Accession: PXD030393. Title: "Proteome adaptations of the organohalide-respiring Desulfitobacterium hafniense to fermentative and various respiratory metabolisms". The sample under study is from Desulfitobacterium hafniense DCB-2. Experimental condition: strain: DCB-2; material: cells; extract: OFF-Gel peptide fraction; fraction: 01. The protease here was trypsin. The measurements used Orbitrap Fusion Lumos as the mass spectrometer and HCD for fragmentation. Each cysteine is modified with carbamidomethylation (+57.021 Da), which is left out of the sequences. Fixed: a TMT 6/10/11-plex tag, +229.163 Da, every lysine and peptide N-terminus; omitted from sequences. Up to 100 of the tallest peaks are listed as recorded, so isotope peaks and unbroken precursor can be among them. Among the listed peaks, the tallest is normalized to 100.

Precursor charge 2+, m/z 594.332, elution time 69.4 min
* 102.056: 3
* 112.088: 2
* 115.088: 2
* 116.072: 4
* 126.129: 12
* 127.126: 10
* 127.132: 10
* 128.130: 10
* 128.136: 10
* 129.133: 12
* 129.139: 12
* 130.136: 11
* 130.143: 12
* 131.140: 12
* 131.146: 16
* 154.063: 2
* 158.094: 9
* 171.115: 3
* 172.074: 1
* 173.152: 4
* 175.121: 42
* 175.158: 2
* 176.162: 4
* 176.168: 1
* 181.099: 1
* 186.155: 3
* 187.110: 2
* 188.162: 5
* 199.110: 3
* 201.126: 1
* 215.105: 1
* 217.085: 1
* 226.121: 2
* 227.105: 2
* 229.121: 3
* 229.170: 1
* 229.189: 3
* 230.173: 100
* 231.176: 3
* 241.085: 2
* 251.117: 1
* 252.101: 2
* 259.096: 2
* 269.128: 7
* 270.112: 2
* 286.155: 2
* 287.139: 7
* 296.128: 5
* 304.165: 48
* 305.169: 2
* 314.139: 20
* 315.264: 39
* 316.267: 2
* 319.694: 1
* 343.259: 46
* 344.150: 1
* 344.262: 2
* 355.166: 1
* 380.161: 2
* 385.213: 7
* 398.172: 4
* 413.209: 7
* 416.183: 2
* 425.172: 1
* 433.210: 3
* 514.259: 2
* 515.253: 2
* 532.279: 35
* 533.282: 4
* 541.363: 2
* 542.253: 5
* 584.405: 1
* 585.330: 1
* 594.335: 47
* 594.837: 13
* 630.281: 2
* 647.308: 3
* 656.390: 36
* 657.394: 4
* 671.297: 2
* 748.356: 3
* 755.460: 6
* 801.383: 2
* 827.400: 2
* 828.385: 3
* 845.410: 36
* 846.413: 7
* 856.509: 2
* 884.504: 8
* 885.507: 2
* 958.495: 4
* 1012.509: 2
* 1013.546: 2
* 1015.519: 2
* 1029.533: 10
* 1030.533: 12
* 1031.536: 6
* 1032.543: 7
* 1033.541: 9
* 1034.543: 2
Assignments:
175.121  y1
304.165  y2
433.210  y3
532.279  y4
647.308  y5
748.356  y6
845.410  y7
343.259  b1
541.363  b3
656.390  b4
755.460  b5
884.504  b6
1013.546  b7
158.094  y1-NH3
286.155  y2-H2O
287.139  y2-NH3
416.183  y3-NH3
515.253  y4-NH3
630.281  y5-NH3
827.400  y7-H2O
828.385  y7-NH3
315.264  a1
856.509  a6
585.330  p-H2O(2+)
594.335  p(2+)
171.115  PT-CO internal
181.099  PT-H2O internal
187.110  DV-CO internal
199.110  PT internal
201.126  VE-CO internal
215.105  DV internal
217.085  TD internal
229.121  VE internal
241.085  EE-H2O internal
259.096  EE internal
296.128  PTD-H2O internal
314.139  PTD internal
344.150  DVE internal
413.209  PTDV internal
542.253  PTDVE internal
671.297  PTDVEE internal
102.056  immonium E
112.088  immonium R-NH3
230.173  tag ion
126.129  reporter
127.126  reporter
127.132  reporter
128.130  reporter
128.136  reporter
129.133  reporter
129.139  reporter
130.136  reporter
130.143  reporter
131.140  reporter
131.146  reporter
231.176  tag ion+i
305.169  y2+i
316.267  a1+i
344.262  b1+i
533.282  y4+i
594.837  p(2+)+i
657.394  b4+i
846.413  y7+i
885.507  b6+i
Potential peptides: {"LPTDVEER": 0.99}
Matched intensity: 85%
Bond coverage: 7 of 7
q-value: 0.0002
Protein: Uracil phosphoribosyltransferase (upp, B8FZ68)
Species: Desulfitobacterium hafniense
Order not fixed by the main ion series: none